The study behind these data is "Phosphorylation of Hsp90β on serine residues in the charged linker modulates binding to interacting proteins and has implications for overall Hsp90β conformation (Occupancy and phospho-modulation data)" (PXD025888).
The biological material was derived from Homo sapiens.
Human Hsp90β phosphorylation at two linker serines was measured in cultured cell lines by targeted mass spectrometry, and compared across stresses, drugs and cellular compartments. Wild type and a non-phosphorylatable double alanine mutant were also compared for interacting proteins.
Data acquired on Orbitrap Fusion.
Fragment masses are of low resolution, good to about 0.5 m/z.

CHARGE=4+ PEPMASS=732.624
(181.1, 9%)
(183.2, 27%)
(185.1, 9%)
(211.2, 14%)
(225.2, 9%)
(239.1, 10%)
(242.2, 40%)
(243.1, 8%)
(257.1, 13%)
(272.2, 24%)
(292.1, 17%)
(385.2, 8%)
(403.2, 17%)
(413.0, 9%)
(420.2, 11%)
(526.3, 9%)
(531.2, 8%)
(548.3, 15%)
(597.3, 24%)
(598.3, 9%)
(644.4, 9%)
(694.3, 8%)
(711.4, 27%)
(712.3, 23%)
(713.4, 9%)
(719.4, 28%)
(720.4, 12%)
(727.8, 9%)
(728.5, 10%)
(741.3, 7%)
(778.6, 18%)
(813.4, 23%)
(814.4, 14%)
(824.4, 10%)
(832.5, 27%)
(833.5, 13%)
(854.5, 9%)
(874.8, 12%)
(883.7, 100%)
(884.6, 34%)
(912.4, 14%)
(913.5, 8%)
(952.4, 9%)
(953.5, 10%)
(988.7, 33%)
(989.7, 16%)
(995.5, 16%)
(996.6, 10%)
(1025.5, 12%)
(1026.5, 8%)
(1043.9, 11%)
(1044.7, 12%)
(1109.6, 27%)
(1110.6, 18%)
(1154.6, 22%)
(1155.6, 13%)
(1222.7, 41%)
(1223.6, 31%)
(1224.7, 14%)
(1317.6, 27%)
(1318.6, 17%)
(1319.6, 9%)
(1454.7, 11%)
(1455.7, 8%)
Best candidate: YQQQYLQPLPLTHYELVTDAFGHR[+10.0083]
Confidence in the match: firm
Theoretical neutral mass: 2926.4641 Da | Intensity explained: 49% | Bonds covered: 18 of 23 | Protein match: RNA-binding protein 15 (RBM15, Q96T37) | Position in protein: 533-556 | Organism: Homo sapiens | Residues whose order the peaks leave open: Y1-Q2, P8-L9, P10-L11, F21-H23
Peak annotations: 185.1 is y1, 292.1 is b2, 403.2 is b3-NH3, 420.2 is b3, 526.3 is y4, 531.2 is b4-NH3, 548.3 is b4, 597.3 is y5, 598.3 is y5 isotope, 711.4 is b5, 712.3 is y6, 713.4 is y6 isotope, 778.6 is y13++, 813.4 is y7, 814.4 is y7 isotope, 824.4 is b6, 883.7 is y15++, 912.4 is y8, 913.5 is y8 isotope, 952.4 is b7, 988.7 is y17++, 1025.5 is y9, 1026.5 is y9 isotope, 1109.6 is y19++, 1154.6 is y10, 1155.6 is y10 isotope, 1317.6 is y11, 1454.7 is y12, 1455.7 is y12 isotope